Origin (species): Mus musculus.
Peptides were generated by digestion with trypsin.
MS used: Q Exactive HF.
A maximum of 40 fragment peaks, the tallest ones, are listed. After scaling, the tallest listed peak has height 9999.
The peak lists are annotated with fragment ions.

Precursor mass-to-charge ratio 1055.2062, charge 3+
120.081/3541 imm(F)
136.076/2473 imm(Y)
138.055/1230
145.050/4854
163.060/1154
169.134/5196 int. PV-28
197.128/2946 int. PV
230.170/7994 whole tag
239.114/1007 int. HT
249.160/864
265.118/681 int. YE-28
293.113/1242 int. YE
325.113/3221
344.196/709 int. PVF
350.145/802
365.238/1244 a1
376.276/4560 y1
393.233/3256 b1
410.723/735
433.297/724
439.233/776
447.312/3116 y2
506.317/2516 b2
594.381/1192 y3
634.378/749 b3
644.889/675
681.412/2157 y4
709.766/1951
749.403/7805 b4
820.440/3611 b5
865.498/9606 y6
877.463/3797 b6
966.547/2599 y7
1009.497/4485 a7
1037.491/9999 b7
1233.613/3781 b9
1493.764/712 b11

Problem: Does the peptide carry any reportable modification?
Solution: Yes. Mods: a TMT 6/10/11-plex tag on the N-terminus, carbamidomethylation on C7 and a TMT 6/10/11-plex tag on K23.

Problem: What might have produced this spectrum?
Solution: (tmt)-YLQDAGC(cam)PVFLYEFQHTPSSFAK(tmt)
Confidence: 99%

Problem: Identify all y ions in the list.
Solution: y1, y2, y3, y4, y6 and y7.

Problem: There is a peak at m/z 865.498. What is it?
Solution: The peak at m/z 865.498 belongs to y6, i.e. the last 6 residues (PSSFAK), charge 1+.

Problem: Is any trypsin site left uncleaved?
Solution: Zero.

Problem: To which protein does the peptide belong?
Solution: Carboxylesterase 3A (Ces3a, Q63880), residues 428 to 450.